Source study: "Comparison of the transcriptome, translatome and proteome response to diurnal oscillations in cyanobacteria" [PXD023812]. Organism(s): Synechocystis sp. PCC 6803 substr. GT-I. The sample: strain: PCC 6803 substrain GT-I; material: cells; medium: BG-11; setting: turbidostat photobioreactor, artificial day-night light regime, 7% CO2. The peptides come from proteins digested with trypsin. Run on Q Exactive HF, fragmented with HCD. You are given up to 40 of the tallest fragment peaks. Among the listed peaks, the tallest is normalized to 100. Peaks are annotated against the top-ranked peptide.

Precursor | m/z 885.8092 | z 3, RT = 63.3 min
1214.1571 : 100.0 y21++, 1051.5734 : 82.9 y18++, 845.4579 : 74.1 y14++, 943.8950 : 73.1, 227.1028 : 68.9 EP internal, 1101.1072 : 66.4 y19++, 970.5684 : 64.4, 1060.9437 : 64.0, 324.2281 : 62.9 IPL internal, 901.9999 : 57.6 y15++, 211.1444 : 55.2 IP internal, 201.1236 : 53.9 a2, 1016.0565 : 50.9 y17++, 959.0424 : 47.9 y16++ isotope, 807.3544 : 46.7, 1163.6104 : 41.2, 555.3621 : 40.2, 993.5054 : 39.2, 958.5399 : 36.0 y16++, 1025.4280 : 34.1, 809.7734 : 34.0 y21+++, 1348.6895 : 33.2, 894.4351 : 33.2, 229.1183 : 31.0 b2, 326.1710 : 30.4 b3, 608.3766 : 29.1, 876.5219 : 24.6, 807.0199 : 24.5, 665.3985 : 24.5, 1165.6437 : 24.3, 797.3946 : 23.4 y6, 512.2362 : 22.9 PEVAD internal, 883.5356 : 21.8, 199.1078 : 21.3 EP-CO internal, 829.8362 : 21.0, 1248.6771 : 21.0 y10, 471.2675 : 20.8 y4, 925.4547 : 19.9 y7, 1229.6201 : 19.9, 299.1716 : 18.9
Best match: VEPEVADLLGDRIPLLQYYPQAR, 0.99
Formula: C121H191N31O36; Calculated mass: 2654.4068 Da; Precursor mass error: -0.4 ppm; Backbone bonds with an ion: 12 of 22; Source protein: Sll1489 protein (sll1489, P74601); Protein positions: 96-118; Organism: Synechocystis sp.